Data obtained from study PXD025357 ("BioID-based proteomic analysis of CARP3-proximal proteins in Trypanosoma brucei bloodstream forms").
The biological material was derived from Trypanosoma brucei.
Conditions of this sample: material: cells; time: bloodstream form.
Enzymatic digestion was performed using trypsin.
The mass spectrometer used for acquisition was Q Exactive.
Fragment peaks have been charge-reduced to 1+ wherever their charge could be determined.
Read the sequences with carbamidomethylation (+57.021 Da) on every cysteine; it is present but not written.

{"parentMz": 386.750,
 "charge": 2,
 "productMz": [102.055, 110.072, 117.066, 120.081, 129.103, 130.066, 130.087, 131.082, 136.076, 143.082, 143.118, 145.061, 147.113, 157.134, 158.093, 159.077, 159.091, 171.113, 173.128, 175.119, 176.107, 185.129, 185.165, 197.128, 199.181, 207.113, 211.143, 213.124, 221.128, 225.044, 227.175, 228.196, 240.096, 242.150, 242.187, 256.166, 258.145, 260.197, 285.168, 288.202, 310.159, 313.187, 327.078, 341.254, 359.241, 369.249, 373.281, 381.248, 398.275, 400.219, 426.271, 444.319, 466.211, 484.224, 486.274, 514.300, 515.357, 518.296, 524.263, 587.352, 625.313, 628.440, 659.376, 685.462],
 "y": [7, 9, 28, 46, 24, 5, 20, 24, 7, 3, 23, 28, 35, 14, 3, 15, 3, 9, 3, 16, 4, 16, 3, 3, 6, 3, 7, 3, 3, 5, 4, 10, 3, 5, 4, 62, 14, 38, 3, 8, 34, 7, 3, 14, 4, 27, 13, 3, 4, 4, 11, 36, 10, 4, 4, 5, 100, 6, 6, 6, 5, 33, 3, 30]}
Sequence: SGLAALIK
Assignment confidence: confident
Modified residues: none
Calculated mass: 771.4854 Da
Bonds covered: 7 of 7
Observed mass: 771.485 Da
Residues the ladder does not order: none
Assigned peaks:
- a2, 117.066
- y1-18, 129.103
- y1-17, 130.087
- internal-AA, 143.082
- internal-GL-28, 143.118
- b2, 145.061
- y1, 147.113
- internal-LA-28, 157.134
- internal-GL, 171.113
- internal-LA, 185.129
- internal-LI-28, 199.181
- internal-LI, 227.175
- internal-GLA, 242.150
- y2-18, 242.187
- internal-LAA, 256.166
- b3, 258.145
- y2, 260.197
- internal-GLAA, 313.187
- internal-LAAL, 369.249
- y3, 373.281
- b5, 400.219
- y4, 444.319
- y5, 515.357
- y6, 628.440
- y7, 685.462